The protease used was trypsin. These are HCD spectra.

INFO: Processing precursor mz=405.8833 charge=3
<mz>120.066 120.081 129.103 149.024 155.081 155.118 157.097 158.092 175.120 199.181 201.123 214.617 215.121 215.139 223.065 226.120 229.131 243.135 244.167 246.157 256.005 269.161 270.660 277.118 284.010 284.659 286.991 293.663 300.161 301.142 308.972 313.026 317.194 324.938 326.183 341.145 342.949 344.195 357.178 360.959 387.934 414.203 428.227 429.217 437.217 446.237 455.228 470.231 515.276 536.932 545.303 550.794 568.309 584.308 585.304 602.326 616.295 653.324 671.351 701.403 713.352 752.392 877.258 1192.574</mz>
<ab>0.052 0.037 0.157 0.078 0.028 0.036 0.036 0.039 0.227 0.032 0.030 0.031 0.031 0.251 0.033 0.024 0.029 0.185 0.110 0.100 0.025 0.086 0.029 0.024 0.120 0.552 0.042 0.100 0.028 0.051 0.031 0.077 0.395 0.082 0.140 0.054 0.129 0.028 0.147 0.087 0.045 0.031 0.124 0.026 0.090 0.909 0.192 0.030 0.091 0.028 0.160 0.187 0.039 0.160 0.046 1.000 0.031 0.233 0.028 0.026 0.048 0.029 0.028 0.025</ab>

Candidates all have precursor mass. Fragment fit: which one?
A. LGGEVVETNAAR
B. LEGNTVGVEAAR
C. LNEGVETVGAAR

Answer: B
Per candidate, the matched b and y ions number 4 for A, 9 for B and 5 for C.

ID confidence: firm, 99%
Annotation: {"internal VG-CO": 129.103, "internal VG": 157.097, "y1-NH3": 158.092, "y1": 175.120, "internal TV": 201.123, "y4-H2O²⁺": 214.617, "a2": 215.139, "y2-NH3": 229.131, "b2": 243.135, "y2": 246.157, "y3": 317.194, "internal GVEA": 357.178, "b4": 414.203, "y4-H2O": 428.227, "y4": 446.237, "y5": 545.303, "y6-NH3": 585.304, "y6": 602.326, "b7-H2O": 653.324, "y7": 701.403, "b8-H2O": 752.392}